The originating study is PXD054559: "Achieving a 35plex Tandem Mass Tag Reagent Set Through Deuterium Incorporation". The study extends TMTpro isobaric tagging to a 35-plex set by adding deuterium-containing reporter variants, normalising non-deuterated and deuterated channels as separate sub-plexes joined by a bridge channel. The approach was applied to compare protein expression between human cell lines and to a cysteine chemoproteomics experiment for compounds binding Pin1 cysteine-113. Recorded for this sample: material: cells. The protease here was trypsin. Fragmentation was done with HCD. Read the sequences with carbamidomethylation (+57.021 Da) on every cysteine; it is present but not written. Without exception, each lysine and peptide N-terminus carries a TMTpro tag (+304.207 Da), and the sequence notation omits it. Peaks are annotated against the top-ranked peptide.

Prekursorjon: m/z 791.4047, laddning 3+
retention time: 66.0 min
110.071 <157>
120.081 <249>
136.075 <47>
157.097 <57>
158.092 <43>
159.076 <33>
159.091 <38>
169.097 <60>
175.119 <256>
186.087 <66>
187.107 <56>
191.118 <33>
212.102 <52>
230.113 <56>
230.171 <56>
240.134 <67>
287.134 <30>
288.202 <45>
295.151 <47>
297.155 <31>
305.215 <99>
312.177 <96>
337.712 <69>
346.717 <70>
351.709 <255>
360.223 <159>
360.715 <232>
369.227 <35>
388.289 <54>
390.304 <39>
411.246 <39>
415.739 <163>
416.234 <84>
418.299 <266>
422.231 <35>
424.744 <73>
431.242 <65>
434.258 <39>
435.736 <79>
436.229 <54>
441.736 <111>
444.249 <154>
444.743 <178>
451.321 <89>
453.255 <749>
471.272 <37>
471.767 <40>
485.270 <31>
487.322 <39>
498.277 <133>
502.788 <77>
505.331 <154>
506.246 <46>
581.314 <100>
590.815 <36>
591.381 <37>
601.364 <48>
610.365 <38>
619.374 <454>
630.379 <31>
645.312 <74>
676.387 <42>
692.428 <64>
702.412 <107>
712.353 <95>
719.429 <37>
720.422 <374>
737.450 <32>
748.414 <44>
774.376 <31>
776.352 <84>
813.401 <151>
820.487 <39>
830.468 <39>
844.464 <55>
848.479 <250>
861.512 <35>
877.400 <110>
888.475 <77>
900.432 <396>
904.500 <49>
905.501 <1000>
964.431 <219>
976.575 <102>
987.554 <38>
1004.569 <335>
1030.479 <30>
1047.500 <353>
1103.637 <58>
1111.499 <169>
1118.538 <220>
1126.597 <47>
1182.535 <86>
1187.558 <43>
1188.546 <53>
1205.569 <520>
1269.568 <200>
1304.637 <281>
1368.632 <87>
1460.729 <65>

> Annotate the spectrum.
y1 +R at 175.119, y2 +H at 312.177, y3 +V at 411.246, y4 +S at 498.277, y5 +M(ox) at 645.312, y6 +M at 776.352, y7 +T at 877.400, y8 +S at 964.431, y9 +F at 1111.499, y10 +A at 1182.535, y11 +S at 1269.568, y12 +V at 1368.632, b1 +L at 418.299, b2 +S at 505.331, b3 +N at 619.374, b4 +T at 720.422, b5 +Q at 848.479, b6 +G at 905.501, b7 +V at 1004.569, b8 +V at 1103.637, y1-NH3 at 158.092, y2-NH3 at 295.151, y5-CH4SO at 581.314, y6-CH4SO at 712.353, y7-CH4SO at 813.401, y8-CH4SO at 900.432, y9-CH4SO at 1047.500, y10-CH4SO at 1118.538, y11-CH4SO at 1205.569, y12-CH4SO at 1304.637, y14-CH4SO at 1460.729, b2-H2O at 487.322, b3-H2O at 601.364, b4-H2O at 702.412, b5-H2O at 830.468, b6-NH3 at 888.475, a1 at 390.304, a3 at 591.381, a4 at 692.428, a5 at 820.487, a7 at 976.575, int(GV) at 157.097, int(SA) at 159.076, int(VS-H2O) at 169.097, int(QG) at 186.087, int(VS) at 187.107, int(TQ-H2O) at 212.102, int(TQ) at 230.113, int(TQG) at 287.134, Imm-H at 110.071, Imm-F at 120.081, whole tag at 305.215

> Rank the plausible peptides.
LSNTQGVVSAFSTMM(ox)SVHR
Assignment confidence: high